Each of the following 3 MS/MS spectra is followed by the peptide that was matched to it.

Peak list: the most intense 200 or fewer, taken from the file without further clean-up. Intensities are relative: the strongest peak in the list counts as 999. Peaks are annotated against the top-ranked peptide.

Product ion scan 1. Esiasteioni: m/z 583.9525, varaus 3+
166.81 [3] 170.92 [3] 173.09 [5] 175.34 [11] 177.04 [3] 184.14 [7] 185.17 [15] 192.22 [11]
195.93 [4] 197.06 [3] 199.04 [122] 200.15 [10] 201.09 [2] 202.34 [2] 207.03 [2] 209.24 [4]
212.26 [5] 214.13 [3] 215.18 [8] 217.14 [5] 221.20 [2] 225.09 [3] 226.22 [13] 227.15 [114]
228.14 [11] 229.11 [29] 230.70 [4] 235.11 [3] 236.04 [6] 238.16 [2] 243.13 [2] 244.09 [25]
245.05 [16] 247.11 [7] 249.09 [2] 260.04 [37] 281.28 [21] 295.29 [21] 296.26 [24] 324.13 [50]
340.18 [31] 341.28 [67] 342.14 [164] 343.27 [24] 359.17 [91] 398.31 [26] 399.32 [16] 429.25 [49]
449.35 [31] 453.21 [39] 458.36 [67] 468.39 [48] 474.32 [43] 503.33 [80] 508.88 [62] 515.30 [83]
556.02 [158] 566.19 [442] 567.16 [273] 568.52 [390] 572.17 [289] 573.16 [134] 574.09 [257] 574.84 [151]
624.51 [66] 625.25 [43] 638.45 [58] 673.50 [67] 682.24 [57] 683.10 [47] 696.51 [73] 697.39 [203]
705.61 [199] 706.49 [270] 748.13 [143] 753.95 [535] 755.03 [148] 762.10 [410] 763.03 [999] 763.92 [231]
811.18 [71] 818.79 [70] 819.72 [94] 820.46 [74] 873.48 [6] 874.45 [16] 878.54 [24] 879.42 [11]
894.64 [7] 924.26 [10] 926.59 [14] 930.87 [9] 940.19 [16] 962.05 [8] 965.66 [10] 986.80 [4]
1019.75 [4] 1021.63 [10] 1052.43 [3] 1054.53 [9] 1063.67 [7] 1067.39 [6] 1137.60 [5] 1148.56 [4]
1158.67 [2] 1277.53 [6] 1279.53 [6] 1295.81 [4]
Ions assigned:
244.09 → y2
341.28 → y3
625.25 → y5
624.51 → y11²⁺
811.18 → y14²⁺
340.18 → b3
503.33 → b4
820.46 → b7
705.61 → b12²⁺
753.95 → b13²⁺
227.15 → y2-NH3
696.51 → b12-H2O²⁺
638.45 → a5
Proposed peptides:
#1 ELPYYPGAHPM[Oxidation]HPPK (98%)
Mods: oxidation on M11; Precursor error: +0.7 ppm; Explained intensity: 19%; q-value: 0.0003; Source protein: Partitioning defective 3 homolog B (PARD3B, Q8TEW8)

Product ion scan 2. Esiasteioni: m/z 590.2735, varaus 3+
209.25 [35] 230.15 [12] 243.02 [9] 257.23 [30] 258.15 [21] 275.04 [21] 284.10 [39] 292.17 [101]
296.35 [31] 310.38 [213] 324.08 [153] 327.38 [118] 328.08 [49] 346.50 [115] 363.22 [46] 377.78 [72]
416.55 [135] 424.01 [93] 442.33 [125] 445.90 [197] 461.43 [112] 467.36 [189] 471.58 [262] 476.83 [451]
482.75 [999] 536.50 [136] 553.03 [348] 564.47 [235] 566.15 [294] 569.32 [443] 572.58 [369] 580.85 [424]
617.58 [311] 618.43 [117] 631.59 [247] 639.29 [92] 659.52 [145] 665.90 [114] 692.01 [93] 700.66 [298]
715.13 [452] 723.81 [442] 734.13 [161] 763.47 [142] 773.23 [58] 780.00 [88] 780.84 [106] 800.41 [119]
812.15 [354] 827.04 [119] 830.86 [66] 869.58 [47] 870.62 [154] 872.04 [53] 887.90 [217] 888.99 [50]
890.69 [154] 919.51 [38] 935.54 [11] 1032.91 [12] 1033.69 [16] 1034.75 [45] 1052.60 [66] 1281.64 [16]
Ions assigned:
553.03 → y9²⁺
617.58 → y10²⁺
723.81 → y12²⁺
482.75 → y12³⁺
780.84 → y13²⁺
209.25 → b2
324.08 → b3
812.15 → b14²⁺
665.90 → y11-H2O²⁺
Proposed peptides:
#1 [Gln->pyro-Glu]-QPDPDENKPM[Oxidation]EDKVK (90%)
Mods: cyclisation to pyroglutamate on the N-terminus and oxidation on M10; Precursor error: +0.1 ppm; Explained intensity: 28%; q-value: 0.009; Source protein: Calpastatin (CAST, P20810)

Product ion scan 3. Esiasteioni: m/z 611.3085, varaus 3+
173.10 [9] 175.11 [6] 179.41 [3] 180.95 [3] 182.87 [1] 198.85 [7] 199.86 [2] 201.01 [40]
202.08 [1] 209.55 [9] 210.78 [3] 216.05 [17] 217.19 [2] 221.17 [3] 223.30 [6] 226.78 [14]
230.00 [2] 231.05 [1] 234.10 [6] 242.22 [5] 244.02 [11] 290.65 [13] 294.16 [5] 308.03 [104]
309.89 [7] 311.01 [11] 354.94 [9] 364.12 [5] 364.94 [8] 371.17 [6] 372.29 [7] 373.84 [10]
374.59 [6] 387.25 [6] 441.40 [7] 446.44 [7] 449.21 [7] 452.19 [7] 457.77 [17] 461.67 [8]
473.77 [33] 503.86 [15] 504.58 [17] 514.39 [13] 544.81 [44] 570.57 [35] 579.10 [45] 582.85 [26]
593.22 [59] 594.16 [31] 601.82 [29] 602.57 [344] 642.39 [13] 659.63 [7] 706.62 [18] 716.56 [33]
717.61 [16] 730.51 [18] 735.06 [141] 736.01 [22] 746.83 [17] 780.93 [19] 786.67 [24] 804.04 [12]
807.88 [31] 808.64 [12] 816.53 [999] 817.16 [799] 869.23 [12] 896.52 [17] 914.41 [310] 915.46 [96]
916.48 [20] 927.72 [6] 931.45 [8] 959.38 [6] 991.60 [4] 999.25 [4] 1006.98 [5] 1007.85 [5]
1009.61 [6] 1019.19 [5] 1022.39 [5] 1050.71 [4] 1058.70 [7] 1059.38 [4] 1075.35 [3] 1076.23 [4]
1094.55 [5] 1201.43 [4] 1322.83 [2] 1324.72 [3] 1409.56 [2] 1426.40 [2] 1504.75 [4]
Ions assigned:
914.41 → y8
593.22 → y11²⁺
817.16 → b8 or y7
915.46 → y8 M+1
Proposed peptides:
#1 ELEAM[Oxidation]GLGTPSEAIEIR (90%)
Mods: oxidation on M5; Precursor error: +0.2 ppm; Explained intensity: 33%; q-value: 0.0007; Source protein: Isoform 2 of Transforming acidic coiled-coil-containing protein 2 (TACC2, O95359-2)

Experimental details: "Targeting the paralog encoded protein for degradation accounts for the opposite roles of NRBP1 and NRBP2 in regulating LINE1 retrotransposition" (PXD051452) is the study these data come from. The sample material stems from Homo sapiens. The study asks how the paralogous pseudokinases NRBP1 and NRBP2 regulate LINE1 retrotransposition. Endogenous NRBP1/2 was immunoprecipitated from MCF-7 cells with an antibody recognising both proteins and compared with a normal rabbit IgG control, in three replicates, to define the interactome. The digesting enzyme was trypsin. The fragment scans are low resolution (about ±0.5 m/z).